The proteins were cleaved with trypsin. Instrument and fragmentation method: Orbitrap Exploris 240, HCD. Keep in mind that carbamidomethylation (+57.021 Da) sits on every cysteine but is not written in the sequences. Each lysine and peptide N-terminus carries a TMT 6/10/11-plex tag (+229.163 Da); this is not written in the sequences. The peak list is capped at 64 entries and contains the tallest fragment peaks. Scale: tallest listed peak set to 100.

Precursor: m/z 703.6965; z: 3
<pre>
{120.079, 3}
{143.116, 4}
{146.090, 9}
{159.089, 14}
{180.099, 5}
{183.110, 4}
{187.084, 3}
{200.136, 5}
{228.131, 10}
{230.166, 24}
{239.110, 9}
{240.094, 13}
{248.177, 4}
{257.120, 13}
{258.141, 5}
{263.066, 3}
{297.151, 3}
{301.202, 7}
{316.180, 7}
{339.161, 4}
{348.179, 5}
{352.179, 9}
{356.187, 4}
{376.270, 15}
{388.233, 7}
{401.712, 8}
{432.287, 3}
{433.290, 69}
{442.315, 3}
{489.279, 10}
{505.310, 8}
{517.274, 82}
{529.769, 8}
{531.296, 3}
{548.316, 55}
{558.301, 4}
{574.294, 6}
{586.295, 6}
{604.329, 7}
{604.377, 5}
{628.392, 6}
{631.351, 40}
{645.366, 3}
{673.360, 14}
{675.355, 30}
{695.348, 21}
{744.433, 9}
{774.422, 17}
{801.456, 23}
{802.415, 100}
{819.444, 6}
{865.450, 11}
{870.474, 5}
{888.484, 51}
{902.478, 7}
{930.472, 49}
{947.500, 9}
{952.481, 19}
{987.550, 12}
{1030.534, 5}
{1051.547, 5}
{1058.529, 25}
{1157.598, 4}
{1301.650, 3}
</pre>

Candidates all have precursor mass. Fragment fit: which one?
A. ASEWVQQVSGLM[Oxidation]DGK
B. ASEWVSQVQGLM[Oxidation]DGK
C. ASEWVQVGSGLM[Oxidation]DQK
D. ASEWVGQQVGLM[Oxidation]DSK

The answer is A, ASEWVQQVSGLM[Oxidation]DGK. Totals of matched b and y ions: 16 for A, 11 for B, 6 for C and 5 for D.

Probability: 99%
What each peak is: 802.415: b5; 517.274: b3; 433.290: y2; 548.316: y3; 888.484: y7-CH4SO; 930.472: b6; 631.351: y4-CH4SO; 1058.529: b7; 230.166: whole tag; 801.456: y6-CH4SO; 695.348: y4; 952.481: y7; 774.422: a5; 376.270: y1; 159.089: immonium W; 257.120: int QQ; 987.550: y8-CH4SO; 865.450: y6; 489.279: a3; 228.131: int VQ; 744.433: y5-CH4SO; 902.478: a6; 388.233: b2; 301.202: b1; 316.180: y4-CH4SO++; 258.141: int SGL; 348.179: y4++; 1030.534: a7; 1051.547: y8; 200.136: int VQ-CO; 356.187: int VQQ; 1157.598: b8; 263.066: int M[Oxidation]D; 1301.650: b10